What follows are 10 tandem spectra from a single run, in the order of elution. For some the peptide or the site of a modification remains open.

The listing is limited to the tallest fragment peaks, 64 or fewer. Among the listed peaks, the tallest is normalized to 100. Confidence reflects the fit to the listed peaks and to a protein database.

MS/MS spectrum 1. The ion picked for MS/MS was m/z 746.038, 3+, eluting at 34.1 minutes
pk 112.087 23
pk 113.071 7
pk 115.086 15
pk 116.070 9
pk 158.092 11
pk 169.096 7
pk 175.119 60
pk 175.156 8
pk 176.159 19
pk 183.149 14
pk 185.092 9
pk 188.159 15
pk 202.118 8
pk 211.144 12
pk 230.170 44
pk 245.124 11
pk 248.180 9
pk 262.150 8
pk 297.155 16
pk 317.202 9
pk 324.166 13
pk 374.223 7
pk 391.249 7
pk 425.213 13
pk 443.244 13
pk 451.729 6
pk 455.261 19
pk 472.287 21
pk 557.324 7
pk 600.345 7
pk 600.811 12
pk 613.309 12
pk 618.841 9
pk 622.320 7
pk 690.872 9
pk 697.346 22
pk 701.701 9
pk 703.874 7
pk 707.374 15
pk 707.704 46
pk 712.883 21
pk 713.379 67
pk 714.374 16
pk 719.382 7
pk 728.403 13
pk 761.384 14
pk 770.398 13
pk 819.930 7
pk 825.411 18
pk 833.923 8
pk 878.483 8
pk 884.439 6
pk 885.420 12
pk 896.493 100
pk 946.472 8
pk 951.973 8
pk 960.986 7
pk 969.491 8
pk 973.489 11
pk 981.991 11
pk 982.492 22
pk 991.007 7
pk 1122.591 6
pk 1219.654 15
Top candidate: [TMT6plex]-SGS[Phospho]RDSTPSRPAQQPLSR (0.95)
Peaks accounted for:
112.087 immonium R-NH3
158.092 y(1)-NH3
169.096 internal PA
175.119 y(1)
183.149 internal PL-CO
185.092 internal PS
211.144 internal PL
230.170 whole tag
245.124 y(2)-NH3
262.150 y(2)
297.155 internal PAQ
317.202 b(1)
374.223 b(2)
425.213 internal PAQQ
443.244 b(3)-H3PO4
451.729 b(7)-H3PO4^2+
455.261 y(4)-NH3
472.287 y(4)
600.345 y(5)
618.841 y(11)^2+
703.874 y(13)-H2O^2+
712.883 y(13)^2+
713.379 precursor-H3PO4^3+
714.374 b(5)-H3PO4
728.403 y(6)
761.384 y(14)-H2O^2+
770.398 y(14)^2+
833.923 b(14)-H3PO4^2+
878.483 y(8)-H2O
896.493 y(8)
1122.591 y(10)-NH3
1219.654 y(11)-NH3

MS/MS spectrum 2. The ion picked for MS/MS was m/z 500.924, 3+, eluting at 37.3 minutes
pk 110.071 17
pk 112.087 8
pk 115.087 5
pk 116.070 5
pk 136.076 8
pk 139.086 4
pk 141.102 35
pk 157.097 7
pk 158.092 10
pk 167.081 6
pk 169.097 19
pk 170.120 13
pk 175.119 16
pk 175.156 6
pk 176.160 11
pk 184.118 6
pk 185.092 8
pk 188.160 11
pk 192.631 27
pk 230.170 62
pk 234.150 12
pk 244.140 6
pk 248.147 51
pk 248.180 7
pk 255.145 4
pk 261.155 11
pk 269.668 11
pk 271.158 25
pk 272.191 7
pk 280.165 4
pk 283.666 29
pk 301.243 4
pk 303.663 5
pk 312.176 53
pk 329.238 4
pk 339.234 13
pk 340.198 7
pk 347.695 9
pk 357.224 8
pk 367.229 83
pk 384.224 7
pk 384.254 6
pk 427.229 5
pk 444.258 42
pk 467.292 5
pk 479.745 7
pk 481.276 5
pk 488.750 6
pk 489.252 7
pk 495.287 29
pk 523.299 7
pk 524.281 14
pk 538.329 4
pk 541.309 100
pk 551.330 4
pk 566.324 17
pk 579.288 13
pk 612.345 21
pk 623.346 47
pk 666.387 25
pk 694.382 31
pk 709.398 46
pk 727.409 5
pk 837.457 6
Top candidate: [TMT6plex]-HQAGAPAPSLS[Phospho]R (0.95)
Peaks accounted for:
110.071 immonium H
112.087 immonium R-NH3
141.102 internal AP-CO
157.097 internal PS-CO
158.092 y(1)-NH3
167.081 internal PS-H2O
169.097 internal AP
175.119 y(1)
184.118 b(1)^2+
185.092 internal PS
230.170 whole tag
244.140 y(2)-H3PO4
248.147 b(2)^2+
271.158 y(5)-H3PO4^2+
283.666 b(3)^2+
303.663 b(4)-NH3^2+
312.176 b(4)^2+
339.234 a(1)
347.695 b(5)^2+
357.224 y(3)-H3PO4
367.229 b(1)
444.258 y(4)-H3PO4
467.292 a(2)
495.287 b(2)
538.329 a(3)
541.309 y(5)-H3PO4
566.324 b(3)
612.345 y(6)-H3PO4
623.346 b(4)
666.387 a(5)
694.382 b(5)
709.398 y(7)-H3PO4
837.457 y(9)-H3PO4

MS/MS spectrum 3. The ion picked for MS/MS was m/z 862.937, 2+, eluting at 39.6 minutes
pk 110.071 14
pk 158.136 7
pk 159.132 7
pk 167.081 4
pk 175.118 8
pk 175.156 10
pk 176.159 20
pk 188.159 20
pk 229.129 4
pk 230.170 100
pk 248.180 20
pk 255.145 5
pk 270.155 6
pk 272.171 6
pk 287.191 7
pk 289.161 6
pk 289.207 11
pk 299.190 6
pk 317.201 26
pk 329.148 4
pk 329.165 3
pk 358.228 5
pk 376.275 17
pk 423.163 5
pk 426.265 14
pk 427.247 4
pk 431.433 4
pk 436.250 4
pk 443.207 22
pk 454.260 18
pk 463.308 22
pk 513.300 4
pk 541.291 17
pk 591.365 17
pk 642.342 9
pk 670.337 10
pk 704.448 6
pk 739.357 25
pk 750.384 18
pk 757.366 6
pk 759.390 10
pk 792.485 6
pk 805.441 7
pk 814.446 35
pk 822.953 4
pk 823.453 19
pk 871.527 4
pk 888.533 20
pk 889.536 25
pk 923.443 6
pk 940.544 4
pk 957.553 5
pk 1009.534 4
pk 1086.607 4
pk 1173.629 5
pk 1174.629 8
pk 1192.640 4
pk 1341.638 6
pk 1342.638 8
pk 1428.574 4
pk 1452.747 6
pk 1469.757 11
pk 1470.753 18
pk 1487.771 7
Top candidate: [TMT6plex]-SHSES[Phospho]PSLQSK[TMT6plex] (0.90); else [TMT6plex]-SHSESPS[Phospho]LQSK[TMT6plex] (0.10)
Too few site-determining ions to place the modification firmly.
Peaks accounted for (first sequence):
110.071 immonium H
230.170 whole tag
289.207 a(1)
317.201 b(1)
376.275 y(1)
426.265 a(2)
436.250 b(2)-H2O
454.260 b(2)
463.308 y(2)
513.300 a(3)
541.291 b(3)
591.365 y(3)
642.342 a(4)
670.337 b(4)
704.448 y(4)
739.357 b(5)-H3PO4
888.533 y(6)
923.443 b(7)-H3PO4
957.553 y(7)-H3PO4
1173.629 y(9)-H3PO4

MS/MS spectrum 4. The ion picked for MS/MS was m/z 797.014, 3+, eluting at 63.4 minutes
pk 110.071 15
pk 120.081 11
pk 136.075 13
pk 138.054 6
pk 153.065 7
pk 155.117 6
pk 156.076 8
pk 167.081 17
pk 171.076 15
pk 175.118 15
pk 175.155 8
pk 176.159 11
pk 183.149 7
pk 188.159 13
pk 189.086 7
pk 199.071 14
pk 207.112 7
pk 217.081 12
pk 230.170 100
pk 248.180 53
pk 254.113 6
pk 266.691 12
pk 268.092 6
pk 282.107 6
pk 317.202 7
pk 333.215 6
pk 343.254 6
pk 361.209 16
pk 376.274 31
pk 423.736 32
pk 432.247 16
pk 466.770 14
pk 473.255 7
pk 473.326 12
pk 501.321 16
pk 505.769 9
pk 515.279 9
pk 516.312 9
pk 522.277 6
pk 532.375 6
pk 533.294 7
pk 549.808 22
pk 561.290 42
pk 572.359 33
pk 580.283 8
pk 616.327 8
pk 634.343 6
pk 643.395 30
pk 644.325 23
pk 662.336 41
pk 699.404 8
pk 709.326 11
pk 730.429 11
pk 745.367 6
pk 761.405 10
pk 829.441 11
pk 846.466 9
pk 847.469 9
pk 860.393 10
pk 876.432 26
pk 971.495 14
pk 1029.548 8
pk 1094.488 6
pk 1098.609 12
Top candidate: [TMT6plex]-RFPTDY[Phospho]ASTSEDEFGSNR picked at isotope +1 (0.35); else [TMT6plex]-RFPTDYAS[Phospho]TSEDEFGSNR picked at isotope +1 (0.10); else [TMT6plex]-RFPTDYASTS[Phospho]EDEFGSNR picked at isotope +1 (0.10); else [TMT6plex]-RFPTDYAST[Phospho]SEDEFGSNR picked at isotope +1 (0.05)
Too few site-determining ions to place the modification firmly.
Peaks accounted for (first sequence):
120.081 immonium F
136.075 immonium Y
175.118 y(1)
230.170 whole tag
423.736 b(5)^2+
516.312 b(2)-NH3
580.283 y(5)
709.326 y(6)
829.441 b(5)-NH3
846.466 b(5)
847.469 b(5) isotope

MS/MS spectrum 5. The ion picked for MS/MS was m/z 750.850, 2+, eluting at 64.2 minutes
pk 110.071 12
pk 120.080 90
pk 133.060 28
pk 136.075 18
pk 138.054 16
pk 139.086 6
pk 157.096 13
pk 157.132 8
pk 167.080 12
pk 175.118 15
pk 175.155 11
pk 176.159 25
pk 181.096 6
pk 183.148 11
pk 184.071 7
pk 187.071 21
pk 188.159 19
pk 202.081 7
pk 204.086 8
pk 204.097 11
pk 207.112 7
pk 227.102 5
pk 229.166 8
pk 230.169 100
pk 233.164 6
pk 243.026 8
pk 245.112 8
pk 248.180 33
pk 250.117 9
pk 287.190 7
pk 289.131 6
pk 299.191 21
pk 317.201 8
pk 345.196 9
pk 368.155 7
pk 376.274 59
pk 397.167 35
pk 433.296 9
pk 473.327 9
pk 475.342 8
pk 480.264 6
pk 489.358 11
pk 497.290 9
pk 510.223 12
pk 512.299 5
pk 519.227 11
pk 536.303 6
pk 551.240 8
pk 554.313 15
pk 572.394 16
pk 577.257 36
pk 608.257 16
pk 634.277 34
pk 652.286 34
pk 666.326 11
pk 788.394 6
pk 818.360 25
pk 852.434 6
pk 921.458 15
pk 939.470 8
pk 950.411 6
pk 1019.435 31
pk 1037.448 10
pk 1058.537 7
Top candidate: [TMT6plex]-S[Phospho]PTGPSNSFLAN (0.98)
Peaks accounted for:
120.080 immonium F
133.060 y(1)
187.071 y(2)-NH3
204.097 y(2)
230.169 whole tag
397.167 b(1)
497.290 b(3)-H3PO4
554.313 b(4)-H3PO4
577.257 b(3)-H2O
634.277 b(4)-H2O
652.286 b(4)
818.360 b(6)-H2O
852.434 b(7)-H3PO4
939.470 b(8)-H3PO4
950.411 b(7)
1019.435 b(8)-H2O
1037.448 b(8)

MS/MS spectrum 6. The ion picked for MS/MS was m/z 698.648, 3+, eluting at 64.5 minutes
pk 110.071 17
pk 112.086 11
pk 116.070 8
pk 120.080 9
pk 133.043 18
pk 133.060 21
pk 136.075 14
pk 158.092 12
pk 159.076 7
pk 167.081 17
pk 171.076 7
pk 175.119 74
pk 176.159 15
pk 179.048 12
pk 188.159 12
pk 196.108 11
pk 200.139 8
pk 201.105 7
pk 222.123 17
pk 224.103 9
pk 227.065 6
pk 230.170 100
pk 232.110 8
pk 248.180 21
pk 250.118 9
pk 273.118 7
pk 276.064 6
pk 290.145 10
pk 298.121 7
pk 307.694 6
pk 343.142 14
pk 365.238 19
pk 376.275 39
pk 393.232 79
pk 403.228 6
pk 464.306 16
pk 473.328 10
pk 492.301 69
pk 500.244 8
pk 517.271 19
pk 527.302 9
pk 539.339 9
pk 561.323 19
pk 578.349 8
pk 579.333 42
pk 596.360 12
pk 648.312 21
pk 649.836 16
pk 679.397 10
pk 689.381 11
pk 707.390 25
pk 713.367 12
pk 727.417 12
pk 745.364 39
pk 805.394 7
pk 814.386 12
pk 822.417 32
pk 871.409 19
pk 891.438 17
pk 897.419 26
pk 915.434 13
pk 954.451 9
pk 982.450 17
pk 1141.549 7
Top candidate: [TMT6plex]-YVSQN[Deamidated]C[Carbamidomethyl]VT[Phospho]SPMNIDR (0.90)
Peaks accounted for:
112.086 immonium R-NH3
133.043 immonium C(cam)
136.075 immonium Y
158.092 y(1)-NH3
175.119 y(1)
230.170 whole tag
273.118 y(2)-NH3
276.064 internal N[Deamidated]C[Carbamidomethyl]
290.145 y(2)
343.142 internal PMN
365.238 a(1)
393.232 b(1)
403.228 y(3)
464.306 a(2)
492.301 b(2)
500.244 y(4)-NH3
517.271 y(4)
561.323 b(3)-H2O
579.333 b(3)
648.312 y(5)
679.397 a(4)
689.381 b(4)-H2O
707.390 b(4)
745.364 y(6)
805.394 b(5)-NH3
814.386 y(7)-H2O
822.417 b(5)
915.434 y(8)-H3PO4
954.451 a(6)
982.450 b(6)

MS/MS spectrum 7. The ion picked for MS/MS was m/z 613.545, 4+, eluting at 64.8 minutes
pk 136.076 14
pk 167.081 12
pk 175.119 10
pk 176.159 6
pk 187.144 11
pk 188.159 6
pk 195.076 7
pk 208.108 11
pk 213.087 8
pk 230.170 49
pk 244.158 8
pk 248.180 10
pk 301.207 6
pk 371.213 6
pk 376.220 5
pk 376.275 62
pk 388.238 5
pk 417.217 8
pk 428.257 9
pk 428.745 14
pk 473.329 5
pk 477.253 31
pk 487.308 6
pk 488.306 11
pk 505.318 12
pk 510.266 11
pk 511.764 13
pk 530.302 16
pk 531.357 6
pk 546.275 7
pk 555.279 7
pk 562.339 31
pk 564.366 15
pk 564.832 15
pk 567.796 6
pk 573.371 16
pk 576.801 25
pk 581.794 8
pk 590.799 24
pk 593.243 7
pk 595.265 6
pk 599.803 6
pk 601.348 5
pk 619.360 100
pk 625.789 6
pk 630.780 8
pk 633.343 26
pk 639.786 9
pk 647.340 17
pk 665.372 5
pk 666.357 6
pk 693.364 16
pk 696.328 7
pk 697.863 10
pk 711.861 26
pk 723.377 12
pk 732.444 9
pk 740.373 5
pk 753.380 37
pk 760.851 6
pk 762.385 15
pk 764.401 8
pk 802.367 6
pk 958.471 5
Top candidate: [TMT6plex]-ASQSRPN[Deamidated]S[Phospho]S[Phospho]ALETLGGEK[TMT6plex] (0.85)
Peaks accounted for:
230.170 whole tag
244.158 y(2)-H2O^2+
301.207 b(1)
371.213 b(5)-H2O^2+
376.275 y(1)
388.238 b(2)
428.745 b(6)^2+
477.253 b(7)-H2O^2+
487.308 y(2)-H2O
488.306 a(3)
505.318 y(2)
562.339 y(3)
564.832 y(9)-H2O^2+
601.348 y(4)-H2O
619.360 y(4)
639.786 b(10)-H3PO4^2+
696.328 b(11)-H3PO4^2+
732.444 y(5)
760.851 b(12)-H3PO4^2+

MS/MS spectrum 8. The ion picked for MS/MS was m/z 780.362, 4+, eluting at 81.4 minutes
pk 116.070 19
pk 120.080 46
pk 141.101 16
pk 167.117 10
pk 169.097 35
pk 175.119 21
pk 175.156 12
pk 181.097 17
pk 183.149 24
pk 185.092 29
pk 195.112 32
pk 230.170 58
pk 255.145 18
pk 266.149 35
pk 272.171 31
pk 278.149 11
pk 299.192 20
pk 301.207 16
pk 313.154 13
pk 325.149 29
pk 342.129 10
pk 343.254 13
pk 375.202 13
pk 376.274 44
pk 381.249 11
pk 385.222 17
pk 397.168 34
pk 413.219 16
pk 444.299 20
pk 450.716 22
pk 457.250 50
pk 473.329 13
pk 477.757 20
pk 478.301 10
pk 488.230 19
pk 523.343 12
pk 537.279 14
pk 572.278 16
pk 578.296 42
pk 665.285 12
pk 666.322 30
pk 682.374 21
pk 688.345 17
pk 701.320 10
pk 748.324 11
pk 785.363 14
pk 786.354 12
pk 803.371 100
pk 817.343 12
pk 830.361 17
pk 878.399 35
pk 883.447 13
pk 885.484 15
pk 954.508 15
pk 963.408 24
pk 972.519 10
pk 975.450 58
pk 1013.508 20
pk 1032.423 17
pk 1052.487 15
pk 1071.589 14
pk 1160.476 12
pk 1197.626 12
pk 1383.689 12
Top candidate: [TMT6plex]-LTLS[Phospho]GSDSVILGDTTTSGASDEEDGQPR picked at isotope +1 (0.70); else [TMT6plex]-LTLSGS[Phospho]DSVILGDTTTSGASDEEDGQPR picked at isotope +1 (0.15)
Too few site-determining ions to place the modification firmly.
Peaks accounted for (first sequence):
175.119 y(1)
230.170 whole tag
255.145 y(2)-NH3
272.171 y(2)
343.254 b(1)
444.299 b(2)
457.250 y(4)
572.278 y(5)
701.320 y(6)
830.361 y(7)
885.484 b(7)-H3PO4
972.519 b(8)-H3PO4
1032.423 y(9)
1052.487 b(8)-H2O
1071.589 b(9)-H3PO4
1160.476 y(11)

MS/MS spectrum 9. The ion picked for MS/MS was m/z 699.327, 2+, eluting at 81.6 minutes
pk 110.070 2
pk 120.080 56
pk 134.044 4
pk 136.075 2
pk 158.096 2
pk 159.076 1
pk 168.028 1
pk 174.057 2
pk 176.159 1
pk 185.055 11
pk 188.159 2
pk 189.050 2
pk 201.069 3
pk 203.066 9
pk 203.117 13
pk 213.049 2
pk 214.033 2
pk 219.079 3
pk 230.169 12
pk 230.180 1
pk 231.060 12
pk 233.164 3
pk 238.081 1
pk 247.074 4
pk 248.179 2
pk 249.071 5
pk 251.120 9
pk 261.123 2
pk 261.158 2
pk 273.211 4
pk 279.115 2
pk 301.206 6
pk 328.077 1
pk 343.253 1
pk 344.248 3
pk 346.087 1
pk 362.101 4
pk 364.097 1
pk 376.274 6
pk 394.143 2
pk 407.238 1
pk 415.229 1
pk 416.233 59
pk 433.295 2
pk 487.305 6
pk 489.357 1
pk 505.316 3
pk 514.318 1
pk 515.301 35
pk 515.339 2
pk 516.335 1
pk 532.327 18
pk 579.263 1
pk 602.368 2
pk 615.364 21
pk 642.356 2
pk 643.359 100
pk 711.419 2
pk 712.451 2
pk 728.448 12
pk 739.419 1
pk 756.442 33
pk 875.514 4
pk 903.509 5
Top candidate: [TMT6plex]-ADVQLFMDDD (0.99)
Peaks accounted for:
120.080 immonium F
134.044 y(1)
219.079 internal MD-CO
230.169 whole tag
231.060 y(2)-H2O
233.164 internal LF-CO
247.074 internal MD
249.071 y(2)
251.120 internal FM-CO
261.158 internal LF
273.211 a(1)
279.115 internal FM
301.206 b(1)
346.087 y(3)-H2O
362.101 internal MDD
364.097 y(3)
394.143 internal FMD
416.233 b(2)
487.305 a(3)
515.301 b(3)
615.364 a(4)
643.359 b(4)
728.448 a(5)
739.419 b(5)-NH3
756.442 b(5)
875.514 a(6)
903.509 b(6)

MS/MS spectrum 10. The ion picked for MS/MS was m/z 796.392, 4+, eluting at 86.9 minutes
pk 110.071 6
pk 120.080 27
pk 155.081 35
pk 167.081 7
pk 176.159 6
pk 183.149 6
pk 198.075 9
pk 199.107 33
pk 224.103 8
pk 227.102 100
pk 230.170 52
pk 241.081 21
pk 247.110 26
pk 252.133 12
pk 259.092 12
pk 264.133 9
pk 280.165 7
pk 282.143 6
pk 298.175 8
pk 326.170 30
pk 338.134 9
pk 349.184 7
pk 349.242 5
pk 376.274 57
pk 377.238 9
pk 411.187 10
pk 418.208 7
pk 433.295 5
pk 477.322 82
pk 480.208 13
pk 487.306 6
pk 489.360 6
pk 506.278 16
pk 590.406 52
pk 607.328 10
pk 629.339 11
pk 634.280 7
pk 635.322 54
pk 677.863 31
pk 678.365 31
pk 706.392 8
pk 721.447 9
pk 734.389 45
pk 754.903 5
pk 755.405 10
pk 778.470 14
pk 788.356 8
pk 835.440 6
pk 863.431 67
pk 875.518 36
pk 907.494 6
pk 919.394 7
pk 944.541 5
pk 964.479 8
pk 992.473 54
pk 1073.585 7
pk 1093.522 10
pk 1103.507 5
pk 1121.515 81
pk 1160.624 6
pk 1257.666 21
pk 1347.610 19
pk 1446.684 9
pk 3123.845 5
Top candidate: [TMT6plex]-FEEVEEEPEVIP[Oxidation]GPPS[Phospho]ESPGMLTK[TMT6plex] picked at isotope +1 (0.98)
Peaks accounted for:
120.080 immonium F
155.081 internal GP
199.107 internal EP-CO
227.102 internal EP
230.170 whole tag
241.081 internal EE-H2O
252.133 internal GPP
259.092 internal EE
326.170 internal PEV
349.242 a(1)
376.274 y(1)
377.238 b(1)
477.322 y(2)
506.278 b(2)
590.406 y(3)
607.328 a(3)
629.339 y(10)-H3PO4^2+
635.322 b(3)
677.863 y(11)-H3PO4^2+
678.365 y(11)-H3PO4^2+ isotope
706.392 a(4)
721.447 y(4)
734.389 b(4)
778.470 y(5)
835.440 a(5)
863.431 b(5)
875.518 y(6)
944.541 y(7)-H2O
964.479 a(6)
992.473 b(6)
1073.585 y(8)-H2O
1093.522 a(7)
1103.507 b(7)-H2O
1121.515 b(7)
1160.624 y(9)-H3PO4
1257.666 y(10)-H3PO4
1347.610 b(9)
1446.684 b(10)

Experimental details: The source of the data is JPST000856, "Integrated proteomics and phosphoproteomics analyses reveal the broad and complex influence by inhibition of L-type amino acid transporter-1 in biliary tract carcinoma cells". Source species: Homo sapiens. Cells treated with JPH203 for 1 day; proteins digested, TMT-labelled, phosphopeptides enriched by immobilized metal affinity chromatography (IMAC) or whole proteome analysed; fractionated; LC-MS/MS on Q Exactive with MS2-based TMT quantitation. The sample: strain: KKU-213; material: biliary tract cancer cells; extract: IMAC phosphopeptide enrichment. Enzyme used for proteolysis: trypsin. Tandem mass spectra were obtained on Q Exactive.